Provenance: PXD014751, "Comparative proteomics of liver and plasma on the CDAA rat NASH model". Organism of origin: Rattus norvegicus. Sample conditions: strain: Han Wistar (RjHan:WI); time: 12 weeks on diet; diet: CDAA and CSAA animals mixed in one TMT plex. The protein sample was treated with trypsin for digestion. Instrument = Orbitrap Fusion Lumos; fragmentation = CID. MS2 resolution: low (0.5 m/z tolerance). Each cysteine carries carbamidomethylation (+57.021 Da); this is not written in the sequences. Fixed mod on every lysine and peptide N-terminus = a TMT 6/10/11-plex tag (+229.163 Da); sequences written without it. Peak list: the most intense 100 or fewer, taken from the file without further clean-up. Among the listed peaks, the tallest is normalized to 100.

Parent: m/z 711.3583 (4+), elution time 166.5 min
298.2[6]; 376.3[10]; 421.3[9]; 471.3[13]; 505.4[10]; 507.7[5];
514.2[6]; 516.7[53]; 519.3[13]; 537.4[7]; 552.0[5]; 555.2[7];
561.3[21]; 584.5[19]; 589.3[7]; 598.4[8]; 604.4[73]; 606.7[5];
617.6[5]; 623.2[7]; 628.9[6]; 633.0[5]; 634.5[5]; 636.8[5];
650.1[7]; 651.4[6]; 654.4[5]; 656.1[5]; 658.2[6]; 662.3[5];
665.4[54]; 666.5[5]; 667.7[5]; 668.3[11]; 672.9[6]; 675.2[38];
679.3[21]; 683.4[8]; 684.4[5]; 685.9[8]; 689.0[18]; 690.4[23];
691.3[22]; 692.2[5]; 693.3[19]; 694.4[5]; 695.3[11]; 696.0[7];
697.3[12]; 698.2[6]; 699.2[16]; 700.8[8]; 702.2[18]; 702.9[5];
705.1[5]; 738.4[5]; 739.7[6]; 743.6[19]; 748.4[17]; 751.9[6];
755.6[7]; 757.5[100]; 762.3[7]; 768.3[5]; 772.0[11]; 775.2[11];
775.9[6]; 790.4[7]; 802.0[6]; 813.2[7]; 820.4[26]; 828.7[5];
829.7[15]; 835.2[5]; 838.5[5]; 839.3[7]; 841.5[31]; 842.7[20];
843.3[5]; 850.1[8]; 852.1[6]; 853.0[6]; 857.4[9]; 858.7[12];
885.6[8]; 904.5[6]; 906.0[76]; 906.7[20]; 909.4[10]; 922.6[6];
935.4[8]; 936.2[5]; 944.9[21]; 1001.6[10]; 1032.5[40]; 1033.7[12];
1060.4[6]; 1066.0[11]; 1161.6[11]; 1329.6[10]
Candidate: AAVLQELATHLHPAEPDEGDSDAAR - 0.99
Share of listed intensity explained: 54% | Bond coverage: 15 of 24 | Species: Rattus norvegicus | Order taken from the database: A1-V3, T9-H10, P13-A14, G19-D20, S21-R25
Peaks accounted for: b_12++ (757.5); b_15++ (906.0); b_15+++ (604.4); y_13++ (665.4); y_10++ (516.7); y_10 (1032.5); b_17+++ (675.2); b_6 or b_14++ (841.5); y_8 (820.4); y_7 (691.3); y_18++ (944.9); b_4 (584.5); b_11++ (689.0); y_5 (519.3); b_3 (471.3); y_10 13C (1033.7); y_11 (1161.6); y_19+++ (668.3); y_20++ (1066.0); y_17++ (909.4); y_19++ (1001.6); y_13 (1329.6); b_12+++ (505.4); y_9 (935.4); y_16-H2O++ (850.1); y_15++ (790.4); y_7 13C (692.2); y_9 13C (936.2)